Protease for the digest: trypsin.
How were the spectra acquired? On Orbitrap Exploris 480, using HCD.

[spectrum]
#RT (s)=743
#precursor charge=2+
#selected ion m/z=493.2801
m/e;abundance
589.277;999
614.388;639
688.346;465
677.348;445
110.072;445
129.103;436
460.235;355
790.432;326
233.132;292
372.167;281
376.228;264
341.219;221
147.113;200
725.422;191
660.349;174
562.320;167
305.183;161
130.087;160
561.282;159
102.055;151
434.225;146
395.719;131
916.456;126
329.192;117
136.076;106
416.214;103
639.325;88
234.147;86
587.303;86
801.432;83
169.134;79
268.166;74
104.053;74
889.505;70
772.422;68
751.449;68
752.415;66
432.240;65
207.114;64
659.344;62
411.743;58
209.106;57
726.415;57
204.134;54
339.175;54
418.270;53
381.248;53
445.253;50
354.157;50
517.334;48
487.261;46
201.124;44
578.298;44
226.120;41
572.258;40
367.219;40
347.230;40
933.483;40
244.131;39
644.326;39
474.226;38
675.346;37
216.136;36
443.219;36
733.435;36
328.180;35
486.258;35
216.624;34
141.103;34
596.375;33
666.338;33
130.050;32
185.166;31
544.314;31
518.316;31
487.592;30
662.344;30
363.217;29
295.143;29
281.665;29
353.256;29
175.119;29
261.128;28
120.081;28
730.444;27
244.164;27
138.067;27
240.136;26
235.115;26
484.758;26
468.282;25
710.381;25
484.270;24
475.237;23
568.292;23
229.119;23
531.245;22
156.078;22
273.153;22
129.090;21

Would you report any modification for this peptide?
No modifications to list.

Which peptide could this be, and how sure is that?
YAHPVALSK
Confidence: 0.99

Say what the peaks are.
* 110.072 = imm(H)
* 129.103 = y1-H2O
* 130.087 = y1-NH3
* 136.076 = imm(Y)
* 147.113 = y1
* 201.124 = y4-NH3++
* 207.114 = a2
* 216.136 = y2-H2O
* 234.147 = y2
* 235.115 = b4++
* 268.166 = PVA internal
* 347.230 = y3
* 354.157 = b3-H2O
* 367.219 = y7-H2O++
* 372.167 = b3
* 376.228 = y7++
* 381.248 = PVAL internal
* 411.743 = y8++
* 418.270 = y4
* 468.282 = PVALS internal
* 484.270 = precursor-H2O++
* 484.758 = precursor-NH3++
* 517.334 = y5
* 568.292 = b5
* 596.375 = y6-H2O
* 614.388 = y6
* 639.325 = b6
* 733.435 = y7-H2O
* 751.449 = y7
* 752.415 = b7

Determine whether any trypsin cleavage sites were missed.
Zero missed sites.

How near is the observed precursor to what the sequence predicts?
Calculated m/z: 493.2769; error: +6.5 ppm.